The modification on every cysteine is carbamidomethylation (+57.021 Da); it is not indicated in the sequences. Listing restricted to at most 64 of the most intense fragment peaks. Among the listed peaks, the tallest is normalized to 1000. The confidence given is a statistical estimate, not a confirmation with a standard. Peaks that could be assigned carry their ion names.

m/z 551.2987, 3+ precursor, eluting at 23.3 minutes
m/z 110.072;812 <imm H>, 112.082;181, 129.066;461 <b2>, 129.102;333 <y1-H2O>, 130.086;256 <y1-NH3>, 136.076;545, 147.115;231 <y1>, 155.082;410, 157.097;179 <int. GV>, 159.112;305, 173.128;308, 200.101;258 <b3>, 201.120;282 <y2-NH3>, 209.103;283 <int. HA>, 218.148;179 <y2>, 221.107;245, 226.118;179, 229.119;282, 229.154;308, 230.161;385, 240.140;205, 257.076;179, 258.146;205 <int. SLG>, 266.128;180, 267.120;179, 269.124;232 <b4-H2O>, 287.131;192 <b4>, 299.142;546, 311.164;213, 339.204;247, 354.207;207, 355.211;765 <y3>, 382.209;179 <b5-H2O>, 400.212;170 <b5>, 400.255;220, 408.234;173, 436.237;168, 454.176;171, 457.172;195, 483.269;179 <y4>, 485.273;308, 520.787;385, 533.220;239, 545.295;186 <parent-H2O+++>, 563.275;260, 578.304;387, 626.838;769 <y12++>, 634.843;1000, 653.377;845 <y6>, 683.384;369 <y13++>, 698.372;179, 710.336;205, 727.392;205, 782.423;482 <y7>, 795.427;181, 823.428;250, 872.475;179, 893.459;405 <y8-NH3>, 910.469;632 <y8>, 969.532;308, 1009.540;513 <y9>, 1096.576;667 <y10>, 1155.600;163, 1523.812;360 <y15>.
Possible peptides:
  GAASLGVSVQEGLQHAK 0.99
PTMs: none | Molecular formula: C70H118N22O24 | Mass error: +3.2 ppm | Intensity explained: 50% | Bonds covered: 13 of 16 | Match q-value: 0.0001 | Observed mass: 1650.874 Da | Residues the ladder does not order: G1-A2, G6-V7, G12-L13

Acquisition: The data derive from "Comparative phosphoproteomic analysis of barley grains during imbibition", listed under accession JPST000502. Experimental condition: organism: Hordeum vulgare; strain: Golden Promise; material: embryo; extract: phosphopeptide enrichment (HAMMOC, titania). Protease: trypsin. Spectra were acquired on TripleTOF 5600.